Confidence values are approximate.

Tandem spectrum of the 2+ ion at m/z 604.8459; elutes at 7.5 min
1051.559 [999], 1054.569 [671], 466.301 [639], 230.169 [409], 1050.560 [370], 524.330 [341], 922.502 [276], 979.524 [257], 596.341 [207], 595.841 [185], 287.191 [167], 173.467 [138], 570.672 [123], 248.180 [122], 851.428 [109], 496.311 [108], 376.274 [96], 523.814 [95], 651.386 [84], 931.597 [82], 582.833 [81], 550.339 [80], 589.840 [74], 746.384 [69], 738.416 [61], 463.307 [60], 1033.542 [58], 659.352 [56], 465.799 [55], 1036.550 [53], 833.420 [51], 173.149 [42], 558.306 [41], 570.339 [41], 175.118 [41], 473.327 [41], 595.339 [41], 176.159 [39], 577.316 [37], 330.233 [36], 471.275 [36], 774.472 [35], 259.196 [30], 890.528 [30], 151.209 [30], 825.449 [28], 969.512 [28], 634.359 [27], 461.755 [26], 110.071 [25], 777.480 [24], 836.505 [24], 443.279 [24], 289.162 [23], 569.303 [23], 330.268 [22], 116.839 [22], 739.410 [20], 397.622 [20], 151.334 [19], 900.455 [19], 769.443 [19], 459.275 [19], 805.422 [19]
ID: (+229.16)-GPSSTSSK(+229.16)
Confidence: high
Modifications: a TMT 6/10/11-plex tag on the N-terminus and a TMT 6/10/11-plex tag on K8 | Formula: C45[13C]8H91N11[15N]2O18 | Calculated monoisotopic mass: 1207.6814 Da | Precursor error: -3.4 ppm | Share of listed intensity explained: 29% | Backbone bonds with an ion: 7 of 7 | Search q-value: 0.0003 | Protein: Peroxisomal membrane protein PEX14 (CTHT_0043690, G0S8W7) | Location: 366-373 | Taxon: Chaetomium thermophilum
Annotated peaks: y1 = 376.274, y2 = 463.307, y3 = 550.339, y4 = 651.386, y5 = 738.416, y6 = 825.449, y7 = 922.502, y7(2+) = 461.755, b1 = 287.191, b3 = 471.275, b4 = 558.306, b5 = 659.352, b6 = 746.384, b7 = 833.420, y4-17 = 634.359, a1 = 259.196, a3 = 443.279, a7 = 805.422, parent-18(2+) = 595.841, tag ion = 230.169, parent-18(2+) isotope = 596.341

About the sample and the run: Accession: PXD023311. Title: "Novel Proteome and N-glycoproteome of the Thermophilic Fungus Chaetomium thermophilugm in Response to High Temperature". The sample comes from Thermochaetoides thermophila. Sample details: strain: CGMCC 3.17990; material: mycelium; medium: CCM medium; time: 3 days growth; temperature: 30, 50 and 55 °C mixed in one TMT set; fraction: 7. The peptides come from proteins digested with trypsin. Fragment spectra were generated by HCD and measured on Q Exactive Plus.